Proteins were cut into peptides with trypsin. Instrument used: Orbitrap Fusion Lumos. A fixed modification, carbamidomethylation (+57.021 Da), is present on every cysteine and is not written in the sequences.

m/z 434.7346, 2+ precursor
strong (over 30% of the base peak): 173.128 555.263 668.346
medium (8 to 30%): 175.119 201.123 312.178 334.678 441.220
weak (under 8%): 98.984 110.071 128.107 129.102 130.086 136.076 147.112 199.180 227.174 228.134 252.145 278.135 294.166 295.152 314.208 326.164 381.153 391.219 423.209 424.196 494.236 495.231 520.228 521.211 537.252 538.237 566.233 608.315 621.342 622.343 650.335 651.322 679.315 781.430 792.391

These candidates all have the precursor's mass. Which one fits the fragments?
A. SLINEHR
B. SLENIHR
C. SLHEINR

The answer is A.

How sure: very high
Marked peaks:
110.071: immonium H
173.128: a2
175.119: y1
199.180: int. LI-CO
201.123: b2
227.174: int. LI
228.134: int. IN
278.135: y4++
294.166: y2-H2O
295.152: y2-NH3
312.178: y2
314.208: b3
326.164: y5-NH3++
334.678: y5++
381.153: int. NEH
391.219: y6++
423.209: y3-H2O
424.196: y3-NH3
441.220: y3
494.236: int. INEH
537.252: y4-H2O
538.237: y4-NH3
555.263: y4
650.335: y5-H2O
651.322: y5-NH3
668.346: y5
781.430: y6